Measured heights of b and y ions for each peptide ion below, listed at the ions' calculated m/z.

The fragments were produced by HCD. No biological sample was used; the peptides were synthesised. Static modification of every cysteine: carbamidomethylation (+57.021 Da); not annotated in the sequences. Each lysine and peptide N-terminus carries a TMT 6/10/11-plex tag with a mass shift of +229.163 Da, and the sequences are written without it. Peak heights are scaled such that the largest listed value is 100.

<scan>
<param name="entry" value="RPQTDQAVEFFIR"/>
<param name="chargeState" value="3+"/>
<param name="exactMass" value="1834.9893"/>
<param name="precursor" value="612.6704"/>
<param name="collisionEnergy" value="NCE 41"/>
<MZ>175.1190 193.6393 242.1657 288.2030 306.1950 356.7188 386.2713 414.2323 435.2714 478.2616 483.3241 513.7802 563.3143 582.3398 611.3827 627.8356 701.3698 711.3824 774.9041 810.4509 827.4573 881.4880 955.5159 1009.5466 1026.5530 1124.5735 1225.6212 1254.6639 1401.7324 1450.7325</MZ>
<height>52 3 2 6 3 3 8 100 11 31 14 42 29 33 2 62 11 33 2 34 13 18 5 20 8 5 4 8 1 4</height>
<assignment>"y1" "b1^2+" "b2^2+" "y2" "b3^2+" "b4^2+" "b1" "b5^2+" "y3" "b6^2+" "b2" "b7^2+" "b8^2+" "y4" "b3" "b9^2+" "b10^2+" "y5" "b11^2+" "y6" "b5" "y7" "b6" "y8" "b7" "y9" "y10" "b9" "b10" "y12"</assignment>
</scan>

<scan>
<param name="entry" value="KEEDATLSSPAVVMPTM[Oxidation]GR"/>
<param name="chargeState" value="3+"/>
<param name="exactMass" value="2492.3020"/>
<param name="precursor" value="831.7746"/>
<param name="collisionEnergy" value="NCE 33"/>
<MZ>175.1190 423.2603 480.7737 516.2923 566.8162 577.2762 587.4281 623.3582 666.8742 708.3168 710.3902 758.9166 794.4351 807.3851 843.9694 893.5035 906.4536 960.5402 977.4907 1031.5774 1074.5435 1132.6250 1161.5754 1245.7091 1248.6075 1332.7411 1419.7732</MZ>
<height>31 6 100 19 81 38 12 56 75 38 44 6 44 31 19 12 6 19 6 6 25 19 12 12 12 6 6</height>
<assignment>"y1" "b3^2+" "b4^2+" "b5^2+" "b6^2+" "y5" "b1" "b7^2+" "b8^2+" "y6" "b9^2+" "b10^2+" "b11^2+" "y7" "b12^2+" "b13^2+" "y8" "b4" "y9" "b5" "y10" "b6" "y11" "b7" "y12" "b8" "b9"</assignment>
</scan>

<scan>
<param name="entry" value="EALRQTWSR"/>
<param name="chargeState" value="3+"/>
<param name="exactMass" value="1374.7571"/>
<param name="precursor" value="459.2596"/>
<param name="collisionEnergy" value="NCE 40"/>
<MZ>175.1190 262.1510 350.2212 359.2128 414.2505 430.2499 448.2303 464.7743 473.7645 509.2831 543.3340 549.2780 557.8140 601.3300 677.3365 699.4351 1017.5588</MZ>
<height>100 22 24 57 5 98 31 11 4 24 38 36 7 14 28 6 2</height>
<assignment>"y1" "y2" "b4^2+" "b1" "b5^2+" "b2" "y3" "b6^2+" "y7^2+" "y8^2+" "b3" "y4" "b7^2+" "b8^2+" "y5" "b4" "y8"</assignment>
</scan>

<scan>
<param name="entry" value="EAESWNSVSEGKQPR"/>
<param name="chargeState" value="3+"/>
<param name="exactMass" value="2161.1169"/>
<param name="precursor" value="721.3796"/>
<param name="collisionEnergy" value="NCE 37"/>
<MZ>175.1190 272.1717 359.2128 379.2477 400.2303 407.7585 430.2499 472.2798 515.7958 559.2925 565.3300 608.8460 646.3245 665.8674 757.4882 758.9071 802.4232 832.4039 866.9444 881.9542 902.4630 943.5522 945.9835 946.4468 994.5099 1030.5842 1033.4788 1129.6527 1132.5472 1216.6847 1219.5792 1330.7277 1348.6218 1405.6433 1516.8070 1603.8390</MZ>
<height>23 52 73 4 16 73 36 8 22 83 12 17 100 17 3 12 27 42 13 12 30 11 9 38 35 49 22 11 8 15 3 11 6 2 3 4</height>
<assignment>"y1" "y2" "b1" "y4^2+" "y3" "y5^2+" "b2" "y6^2+" "y7^2+" "b3" "y8^2+" "y9^2+" "b4" "y10^2+" "y4" "y11^2+" "y12^2+" "b5" "y13^2+" "b12^2+" "y14^2+" "y6" "b13^2+" "b6" "b14^2+" "y7" "b7" "y8" "b8" "y9" "b9" "y10" "b10" "b11" "y11" "y12"</assignment>
</scan>